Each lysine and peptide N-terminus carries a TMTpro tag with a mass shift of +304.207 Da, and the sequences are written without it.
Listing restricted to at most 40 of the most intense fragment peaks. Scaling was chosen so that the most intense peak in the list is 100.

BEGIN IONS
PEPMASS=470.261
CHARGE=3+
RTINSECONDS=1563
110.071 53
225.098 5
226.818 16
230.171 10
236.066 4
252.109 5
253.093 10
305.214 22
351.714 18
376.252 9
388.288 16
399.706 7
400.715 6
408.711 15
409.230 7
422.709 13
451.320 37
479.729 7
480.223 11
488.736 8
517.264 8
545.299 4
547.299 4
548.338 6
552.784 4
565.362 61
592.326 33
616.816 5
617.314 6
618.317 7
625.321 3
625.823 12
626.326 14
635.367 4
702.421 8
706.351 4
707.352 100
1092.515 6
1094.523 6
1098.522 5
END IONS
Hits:
#1 ATDDHNK	confident
Molecular formula: C47[13C]14H99N13[15N]4O20; Matched intensity: 71%; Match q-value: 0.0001; Order taken from the database: T2-D3
Peak assignments: 110.071 = Imm-H, 225.098 = DH-CO internal, 252.109 = HN internal, 253.093 = DH internal, 305.214 = intact tag, 351.714 = y3++, 376.252 = b1, 400.715 = y4-NH3++, 409.230 = y4++, 422.709 = b5++, 451.320 = y1, 479.729 = b6++, 517.264 = y6++, 548.338 = y2-NH3, 565.362 = y2, 592.326 = b3, 702.421 = y3, 707.352 = b4

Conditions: Proteolysis: trypsin. What were the spectra measured on? Orbitrap Fusion Lumos.